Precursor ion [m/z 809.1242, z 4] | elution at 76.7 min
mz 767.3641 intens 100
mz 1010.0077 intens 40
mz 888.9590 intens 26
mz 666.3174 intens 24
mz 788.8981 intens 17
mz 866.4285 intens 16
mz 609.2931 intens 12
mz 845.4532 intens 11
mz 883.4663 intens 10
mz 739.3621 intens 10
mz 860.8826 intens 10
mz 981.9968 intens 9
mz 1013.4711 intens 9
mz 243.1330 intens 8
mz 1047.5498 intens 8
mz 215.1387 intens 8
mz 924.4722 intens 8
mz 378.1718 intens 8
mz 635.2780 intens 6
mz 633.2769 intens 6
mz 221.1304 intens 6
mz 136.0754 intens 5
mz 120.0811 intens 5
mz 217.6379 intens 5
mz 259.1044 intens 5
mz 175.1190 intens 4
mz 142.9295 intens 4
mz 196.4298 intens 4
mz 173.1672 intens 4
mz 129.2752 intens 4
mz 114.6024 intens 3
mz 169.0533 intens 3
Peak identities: 175.1190 = y(1)+ +R, 609.2931 = y(5)+, 666.3174 = y(6)+ +G, 767.3641 = y(7)+ +T, 866.4285 = y(8)+ +V, 243.1330 = b(2)+ +EL, 215.1387 = a(2)+, 136.0754 = Y immonium
Sequence: ELLDPC(+57.02)TC(+57.02)GAHPPYWAGQSNLVTGPSYSR
Conf.: 0.60

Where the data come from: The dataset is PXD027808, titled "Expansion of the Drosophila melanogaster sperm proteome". Sampled organism(s): Drosophila melanogaster. Proteolysis: trypsin. Acquired on Q Exactive.